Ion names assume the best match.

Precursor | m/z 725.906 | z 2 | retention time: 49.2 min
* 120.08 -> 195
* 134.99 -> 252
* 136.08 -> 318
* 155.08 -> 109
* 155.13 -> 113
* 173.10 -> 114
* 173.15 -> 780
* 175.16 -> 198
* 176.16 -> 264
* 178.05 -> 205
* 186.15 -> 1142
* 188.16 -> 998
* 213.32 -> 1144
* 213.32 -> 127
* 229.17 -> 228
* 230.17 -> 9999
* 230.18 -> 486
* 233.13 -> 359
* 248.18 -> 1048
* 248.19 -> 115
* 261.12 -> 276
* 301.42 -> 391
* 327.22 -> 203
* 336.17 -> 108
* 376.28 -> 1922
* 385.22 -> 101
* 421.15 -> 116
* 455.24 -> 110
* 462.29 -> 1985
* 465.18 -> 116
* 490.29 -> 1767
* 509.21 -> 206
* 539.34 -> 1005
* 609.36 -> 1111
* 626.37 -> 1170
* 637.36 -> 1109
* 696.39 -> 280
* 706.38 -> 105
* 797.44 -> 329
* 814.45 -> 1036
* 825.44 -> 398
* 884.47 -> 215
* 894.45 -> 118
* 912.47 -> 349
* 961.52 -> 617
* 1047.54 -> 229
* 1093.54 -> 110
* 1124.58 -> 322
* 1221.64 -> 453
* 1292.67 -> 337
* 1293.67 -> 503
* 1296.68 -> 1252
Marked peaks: 376.28: y1, 539.34: y2, 626.37: y3, 814.45: y5, 961.52: y6, 1124.58: y7, 327.22: b1, 490.29: b2, 637.36: b3, 825.44: b5, 912.47: b6, 706.38: b4-H2O, 894.45: b6-H2O, 462.29: a2, 609.36: a3, 797.44: a5, 884.47: a6, 120.08: immonium F, 136.08: immonium Y, 230.17: cleaved tag
Peptide call: (tmt)-PYFSTSYK(tmt)
Posterior probability: 0.99
Modifications: a TMT 6/10/11-plex tag on the N-terminus and a TMT 6/10/11-plex tag on K8; Formula: C64[13C]8H105N11[15N]2O18; Calculated monoisotopic mass: 1449.7910 Da; Explained intensity: 66%; Backbone bonds with an ion: 6 of 7; Protein: Neurofilament light polypeptide (Nefl, P08551); Position in protein: 8-15; Organism: Mus musculus; Termini: one end was not made by the enzyme; Stretches of unproven order: S4-T5

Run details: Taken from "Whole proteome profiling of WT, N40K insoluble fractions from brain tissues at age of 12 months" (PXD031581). organism=Mus musculus. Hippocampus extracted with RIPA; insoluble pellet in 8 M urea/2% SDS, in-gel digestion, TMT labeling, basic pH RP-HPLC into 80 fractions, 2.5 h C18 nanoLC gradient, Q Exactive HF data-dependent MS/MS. Sample details: run type: fraction series; material: hippocampus; time: 12 months of age; extract: RIPA-insoluble fraction (8 M urea, 2% SDS); tmt mix: wild type and N40K transgenic; fraction: 32. The proteins had been digested by trypsin. The instrument was Q Exactive HF, and the fragmentation method was HCD.